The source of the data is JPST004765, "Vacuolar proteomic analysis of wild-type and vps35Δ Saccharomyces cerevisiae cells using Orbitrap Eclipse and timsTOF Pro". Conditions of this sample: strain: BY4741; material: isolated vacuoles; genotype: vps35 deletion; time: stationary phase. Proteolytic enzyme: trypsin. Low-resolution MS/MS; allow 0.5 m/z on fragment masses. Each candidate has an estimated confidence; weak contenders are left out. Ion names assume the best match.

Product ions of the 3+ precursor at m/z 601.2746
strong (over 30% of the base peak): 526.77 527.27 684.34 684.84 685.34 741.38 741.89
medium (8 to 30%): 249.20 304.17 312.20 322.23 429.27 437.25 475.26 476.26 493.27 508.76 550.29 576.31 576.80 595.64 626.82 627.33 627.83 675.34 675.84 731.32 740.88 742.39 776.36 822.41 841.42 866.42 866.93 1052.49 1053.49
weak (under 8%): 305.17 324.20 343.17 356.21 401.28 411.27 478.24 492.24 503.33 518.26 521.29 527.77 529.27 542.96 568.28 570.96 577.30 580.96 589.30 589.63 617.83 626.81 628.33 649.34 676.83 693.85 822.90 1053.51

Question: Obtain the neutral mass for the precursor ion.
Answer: The value is 1800.802 Da, the product of (m/z − 1.00728) and 3.

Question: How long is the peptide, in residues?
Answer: Its length is 15 residues.

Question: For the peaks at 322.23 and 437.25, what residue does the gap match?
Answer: Delta = 115.02; match: aspartate (D) (residue mass 115.03).

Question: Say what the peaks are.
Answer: 684.34 y11^2; 526.77 y8^2; 322.23 y2; 1052.49 y8; 576.31 y9^2; 740.88 y12^2 or b13^2; 437.25 y3; 595.64 parent-18^3; 304.17 b3-18 or y2-18; 626.82 y10^2; 1053.49 y8 M+1; 550.29 b5; 822.41 y13^2 or y6-18; 478.24 y7^2; 617.83 y10-18^2; 356.21 y5^2

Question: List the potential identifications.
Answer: ASYLDTVPDEHHDFR
Confidence in the match: very strong, 99%
Other possibilities: none in contention

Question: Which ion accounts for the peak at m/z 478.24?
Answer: m/z 478.24 = y7^2; the last 7 residues (DEHHDFR), charge 2+.

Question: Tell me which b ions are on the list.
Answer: b5.